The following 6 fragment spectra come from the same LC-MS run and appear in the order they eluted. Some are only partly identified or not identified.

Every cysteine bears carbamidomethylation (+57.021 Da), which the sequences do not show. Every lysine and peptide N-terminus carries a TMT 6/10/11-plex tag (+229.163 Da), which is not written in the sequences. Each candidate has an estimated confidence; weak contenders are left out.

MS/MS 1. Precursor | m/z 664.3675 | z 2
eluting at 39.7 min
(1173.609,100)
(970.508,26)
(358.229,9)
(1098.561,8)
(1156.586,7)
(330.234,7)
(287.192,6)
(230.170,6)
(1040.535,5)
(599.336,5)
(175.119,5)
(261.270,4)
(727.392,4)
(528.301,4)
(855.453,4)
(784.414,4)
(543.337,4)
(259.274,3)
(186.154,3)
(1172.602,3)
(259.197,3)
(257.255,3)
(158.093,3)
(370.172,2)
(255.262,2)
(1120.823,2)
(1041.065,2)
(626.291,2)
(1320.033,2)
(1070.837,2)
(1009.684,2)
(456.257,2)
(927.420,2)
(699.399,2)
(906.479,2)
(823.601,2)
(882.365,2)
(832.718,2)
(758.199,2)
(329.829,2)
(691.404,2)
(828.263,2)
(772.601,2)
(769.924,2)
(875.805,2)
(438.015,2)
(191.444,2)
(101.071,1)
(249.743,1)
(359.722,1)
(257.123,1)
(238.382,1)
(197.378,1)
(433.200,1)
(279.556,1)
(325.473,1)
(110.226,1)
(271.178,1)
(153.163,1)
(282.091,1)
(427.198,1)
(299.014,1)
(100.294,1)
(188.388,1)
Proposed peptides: unidentified

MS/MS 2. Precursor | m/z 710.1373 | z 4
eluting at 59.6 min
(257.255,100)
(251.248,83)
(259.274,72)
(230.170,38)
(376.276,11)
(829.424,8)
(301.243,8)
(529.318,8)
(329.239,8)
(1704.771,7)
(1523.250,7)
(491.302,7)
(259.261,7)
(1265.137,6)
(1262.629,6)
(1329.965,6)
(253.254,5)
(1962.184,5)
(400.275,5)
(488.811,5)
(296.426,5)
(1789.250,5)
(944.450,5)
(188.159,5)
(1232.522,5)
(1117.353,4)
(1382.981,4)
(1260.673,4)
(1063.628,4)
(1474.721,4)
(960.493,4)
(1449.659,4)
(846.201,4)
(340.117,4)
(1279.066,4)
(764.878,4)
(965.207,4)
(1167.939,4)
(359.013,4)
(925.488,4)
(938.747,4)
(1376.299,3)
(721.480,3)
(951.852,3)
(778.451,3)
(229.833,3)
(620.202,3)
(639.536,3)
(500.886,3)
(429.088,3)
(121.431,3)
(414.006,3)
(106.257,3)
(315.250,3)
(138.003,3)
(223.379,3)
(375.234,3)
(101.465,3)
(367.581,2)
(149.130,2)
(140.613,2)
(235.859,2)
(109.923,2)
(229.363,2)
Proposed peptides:
#1 VAEGNENKEETSDQKDK, probability 90%
PTMs: only the fixed ones | Formula: C108[13C]16H205N27[15N]4O43
Interpreted peaks:
(257.255,100) unassigned
(251.248,83) unassigned
(259.274,72) unassigned
(230.170,38) intact tag
(376.276,11) y1
(829.424,8) b6
(301.243,8) a1
(529.318,8) b3
(329.239,8) b1
(1704.771,7) unassigned
(1523.250,7) unassigned
(491.302,7) y2
(259.261,7) unassigned
(1265.137,6) unassigned
(1262.629,6) unassigned
(1329.965,6) unassigned
(253.254,5) unassigned
(1962.184,5) unassigned
(400.275,5) b2
(488.811,5) y4(2+)
(296.426,5) unassigned
(1789.250,5) unassigned
(944.450,5) unassigned
(188.159,5) unassigned
(1232.522,5) unassigned
(1117.353,4) unassigned
(1382.981,4) unassigned
(1260.673,4) unassigned
(1063.628,4) unassigned
(1474.721,4) unassigned
(960.493,4) unassigned
(1449.659,4) unassigned
(846.201,4) unassigned
(340.117,4) unassigned
(1279.066,4) unassigned
(764.878,4) unassigned
(965.207,4) unassigned
(1167.939,4) unassigned
(359.013,4) unassigned
(925.488,4) unassigned
(938.747,4) unassigned
(1376.299,3) unassigned
(721.480,3) unassigned
(951.852,3) unassigned
(778.451,3) unassigned
(229.833,3) unassigned
(620.202,3) unassigned
(639.536,3) unassigned
(500.886,3) unassigned
(429.088,3) unassigned
(121.431,3) unassigned
(414.006,3) unassigned
(106.257,3) unassigned
(315.250,3) unassigned
(138.003,3) unassigned
(223.379,3) unassigned
(375.234,3) unassigned
(101.465,3) unassigned
(367.581,2) unassigned
(149.130,2) unassigned
(140.613,2) unassigned
(235.859,2) unassigned
(109.923,2) unassigned
(229.363,2) unassigned

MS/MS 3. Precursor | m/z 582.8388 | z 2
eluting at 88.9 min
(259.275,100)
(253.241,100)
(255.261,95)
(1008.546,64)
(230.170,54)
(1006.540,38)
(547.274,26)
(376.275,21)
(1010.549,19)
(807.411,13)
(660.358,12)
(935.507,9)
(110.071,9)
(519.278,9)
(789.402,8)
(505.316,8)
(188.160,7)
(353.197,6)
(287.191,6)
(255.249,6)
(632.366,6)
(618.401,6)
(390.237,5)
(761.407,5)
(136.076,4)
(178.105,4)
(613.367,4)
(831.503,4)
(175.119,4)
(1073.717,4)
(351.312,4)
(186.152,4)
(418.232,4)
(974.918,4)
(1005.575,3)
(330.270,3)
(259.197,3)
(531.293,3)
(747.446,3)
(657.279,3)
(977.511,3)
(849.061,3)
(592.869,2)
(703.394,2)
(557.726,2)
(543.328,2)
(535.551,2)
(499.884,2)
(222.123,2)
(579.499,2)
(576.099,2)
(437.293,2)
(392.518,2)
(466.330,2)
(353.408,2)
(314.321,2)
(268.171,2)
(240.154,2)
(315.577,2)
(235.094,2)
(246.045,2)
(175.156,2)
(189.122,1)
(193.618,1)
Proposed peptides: unassigned

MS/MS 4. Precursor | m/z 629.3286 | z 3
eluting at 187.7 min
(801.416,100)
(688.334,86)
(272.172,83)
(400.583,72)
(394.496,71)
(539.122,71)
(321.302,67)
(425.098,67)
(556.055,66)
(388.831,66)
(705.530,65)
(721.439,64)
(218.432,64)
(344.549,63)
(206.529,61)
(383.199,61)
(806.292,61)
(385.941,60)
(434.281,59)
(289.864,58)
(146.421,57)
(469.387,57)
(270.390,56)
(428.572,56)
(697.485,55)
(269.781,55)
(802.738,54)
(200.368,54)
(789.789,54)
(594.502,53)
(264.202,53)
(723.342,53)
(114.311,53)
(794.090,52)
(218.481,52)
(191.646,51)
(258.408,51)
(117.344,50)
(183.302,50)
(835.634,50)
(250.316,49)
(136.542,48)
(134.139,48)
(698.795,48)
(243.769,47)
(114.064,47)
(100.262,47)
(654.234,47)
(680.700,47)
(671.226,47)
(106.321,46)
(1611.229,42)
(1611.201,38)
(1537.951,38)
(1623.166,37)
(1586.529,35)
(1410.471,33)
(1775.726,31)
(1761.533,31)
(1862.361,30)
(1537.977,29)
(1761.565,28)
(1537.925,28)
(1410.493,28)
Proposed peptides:
#1 DVDEILQQLSEDPR, probability 40%
Interpreted peaks:
(801.416,100) b5
(688.334,86) b4
(272.172,83) y2
(400.583,72) unassigned
(394.496,71) unassigned
(539.122,71) unassigned
(321.302,67) unassigned
(425.098,67) unassigned
(556.055,66) unassigned
(388.831,66) unassigned
(705.530,65) unassigned
(721.439,64) unassigned
(218.432,64) unassigned
(344.549,63) unassigned
(206.529,61) unassigned
(383.199,61) unassigned
(806.292,61) unassigned
(385.941,60) unassigned
(434.281,59) unassigned
(289.864,58) unassigned
(146.421,57) unassigned
(469.387,57) unassigned
(270.390,56) unassigned
(428.572,56) unassigned
(697.485,55) unassigned
(269.781,55) unassigned
(802.738,54) unassigned
(200.368,54) unassigned
(789.789,54) unassigned
(594.502,53) unassigned
(264.202,53) unassigned
(723.342,53) unassigned
(114.311,53) unassigned
(794.090,52) unassigned
(218.481,52) unassigned
(191.646,51) unassigned
(258.408,51) unassigned
(117.344,50) unassigned
(183.302,50) unassigned
(835.634,50) unassigned
(250.316,49) unassigned
(136.542,48) unassigned
(134.139,48) unassigned
(698.795,48) unassigned
(243.769,47) unassigned
(114.064,47) unassigned
(100.262,47) unassigned
(654.234,47) unassigned
(680.700,47) unassigned
(671.226,47) unassigned
(106.321,46) unassigned
(1611.229,42) unassigned
(1611.201,38) unassigned
(1537.951,38) unassigned
(1623.166,37) unassigned
(1586.529,35) unassigned
(1410.471,33) unassigned
(1775.726,31) unassigned
(1761.533,31) unassigned
(1862.361,30) unassigned
(1537.977,29) unassigned
(1761.565,28) unassigned
(1537.925,28) unassigned
(1410.493,28) unassigned

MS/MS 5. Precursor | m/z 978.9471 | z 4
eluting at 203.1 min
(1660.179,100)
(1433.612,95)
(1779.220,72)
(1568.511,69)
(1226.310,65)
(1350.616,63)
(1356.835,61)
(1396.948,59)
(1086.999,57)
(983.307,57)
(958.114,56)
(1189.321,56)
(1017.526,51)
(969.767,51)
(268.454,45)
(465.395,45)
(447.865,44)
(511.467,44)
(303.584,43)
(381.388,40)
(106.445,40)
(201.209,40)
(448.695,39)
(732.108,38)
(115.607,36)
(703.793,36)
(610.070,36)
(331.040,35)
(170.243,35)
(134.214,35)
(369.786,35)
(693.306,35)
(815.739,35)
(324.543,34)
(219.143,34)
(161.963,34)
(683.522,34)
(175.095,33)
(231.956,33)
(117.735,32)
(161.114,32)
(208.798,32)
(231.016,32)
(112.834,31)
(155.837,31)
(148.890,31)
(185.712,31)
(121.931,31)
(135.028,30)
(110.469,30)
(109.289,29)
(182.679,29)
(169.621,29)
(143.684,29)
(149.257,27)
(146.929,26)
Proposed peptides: unknown

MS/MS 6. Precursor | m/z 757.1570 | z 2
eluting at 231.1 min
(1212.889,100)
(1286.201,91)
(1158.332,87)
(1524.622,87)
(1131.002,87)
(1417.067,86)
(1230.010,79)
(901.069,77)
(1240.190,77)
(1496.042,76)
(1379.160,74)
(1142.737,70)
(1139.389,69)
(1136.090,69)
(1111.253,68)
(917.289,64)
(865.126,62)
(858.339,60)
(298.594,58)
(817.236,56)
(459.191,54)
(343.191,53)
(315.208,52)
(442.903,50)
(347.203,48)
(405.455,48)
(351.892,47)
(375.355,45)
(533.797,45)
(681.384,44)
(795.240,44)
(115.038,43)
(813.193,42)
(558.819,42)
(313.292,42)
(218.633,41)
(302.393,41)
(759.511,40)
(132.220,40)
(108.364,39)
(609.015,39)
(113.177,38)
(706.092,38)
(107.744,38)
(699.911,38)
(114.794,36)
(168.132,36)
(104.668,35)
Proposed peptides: no reliable match

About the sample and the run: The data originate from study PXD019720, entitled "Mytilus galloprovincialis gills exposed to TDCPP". Origin (species): Mytilus galloprovincialis. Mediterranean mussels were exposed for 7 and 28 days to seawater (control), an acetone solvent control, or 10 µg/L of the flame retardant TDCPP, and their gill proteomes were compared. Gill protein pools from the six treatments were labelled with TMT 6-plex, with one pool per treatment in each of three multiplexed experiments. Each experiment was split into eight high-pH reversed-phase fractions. The sample: run type: fraction series; material: gills; mixed conditions: control, solvent control (acetone) and TDCPP 10 µg/L at 7 and 28 days; extract: high pH reversed-phase peptide fraction; fraction: fraction 3. Protein cleavage by trypsin. Mass spectrometer: LTQ Orbitrap Elite.